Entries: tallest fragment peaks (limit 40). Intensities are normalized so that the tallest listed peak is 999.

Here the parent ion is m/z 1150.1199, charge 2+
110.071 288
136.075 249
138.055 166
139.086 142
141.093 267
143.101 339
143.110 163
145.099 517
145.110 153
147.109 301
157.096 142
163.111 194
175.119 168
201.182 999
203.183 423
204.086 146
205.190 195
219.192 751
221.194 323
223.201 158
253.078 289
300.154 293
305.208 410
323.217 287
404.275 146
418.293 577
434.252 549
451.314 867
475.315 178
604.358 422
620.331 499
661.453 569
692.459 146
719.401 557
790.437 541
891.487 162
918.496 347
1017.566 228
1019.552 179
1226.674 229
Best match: LADLEEFIAAPNHADIQK[iTRAQ8plex]
Est. probability: 45%
Could also be: [iTRAQ8plex]-LGLSGVQC[Carbamidomethyl]QVEWVARHR (10%); something else (45%)
More than one sequence is compatible with the scan.
Precursor neutral mass: 2298.225 Da
Peak labels for the leading candidate: 110.071 = imm. H, 300.154 = b3, 451.314 = y1, 692.459 = y3, 1226.674 = y8

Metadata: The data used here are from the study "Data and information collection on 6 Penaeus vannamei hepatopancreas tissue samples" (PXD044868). Sample source (organism): Penaeus vannamei. Experimental condition: material: hepatopancreas; treatment: white spot syndrome virus infection; time: 12 h post infection. Digestion enzyme: trypsin. MS/MS acquired on Q Exactive HF.